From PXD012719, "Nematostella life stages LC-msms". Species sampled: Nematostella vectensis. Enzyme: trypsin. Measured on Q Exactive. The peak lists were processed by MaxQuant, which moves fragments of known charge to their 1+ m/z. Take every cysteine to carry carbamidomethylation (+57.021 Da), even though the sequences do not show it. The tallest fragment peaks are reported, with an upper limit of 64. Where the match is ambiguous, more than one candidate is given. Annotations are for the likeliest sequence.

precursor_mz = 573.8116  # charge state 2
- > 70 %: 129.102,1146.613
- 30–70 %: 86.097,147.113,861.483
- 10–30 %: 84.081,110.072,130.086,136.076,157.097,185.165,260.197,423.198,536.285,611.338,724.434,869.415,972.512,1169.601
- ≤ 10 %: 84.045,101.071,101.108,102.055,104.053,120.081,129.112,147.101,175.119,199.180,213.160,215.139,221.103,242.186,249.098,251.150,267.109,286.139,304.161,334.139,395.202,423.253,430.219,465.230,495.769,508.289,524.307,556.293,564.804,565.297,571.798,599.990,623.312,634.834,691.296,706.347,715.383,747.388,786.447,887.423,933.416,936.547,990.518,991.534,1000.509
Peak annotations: y1+ +K 147.113; y2+ +L 260.197; y3+ +Y 423.253; y4+ +T 524.307; y5+ +S 611.338; y6+ +L 724.434; y7+ +H 861.483; y8+ +E 990.518; y8++ 495.769; b2+ +GV 157.097; b3+ +E 286.139; b4+ +H 423.198; b5+ +L 536.285; b6+ +S 623.312; b8+ +TY 887.423; b9+ +L 1000.509; y1-NH3+ 130.086; y2-H2O+ 242.186; y8-H2O+ 972.512; b7-H2O+ 706.347; b8-H2O+ 869.415; a2+ 129.102; a4+ 395.202; a5+ 508.289; precursor-H2O++ 564.804; precursor-NH3++ 565.297; precursor+ 1146.613; internal EH-H2O 249.098; internal HL 251.150; internal EH 267.109; internal LSTY 465.230; E-H2O immonium 84.045; K-NH3 immonium 84.081; L/I immonium 86.097; K immonium 101.108; E immonium 102.055; H immonium 110.072; Y immonium 136.076
Candidate sequences:
* GVEHLSTYLK | firm, 99%
Modified residues: none; Molecular formula: C52H83N13O16; Intensity explained: 88%; Backbone bonds with an ion: 8 of 9; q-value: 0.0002; Residues whose order the peaks leave open: G1-V2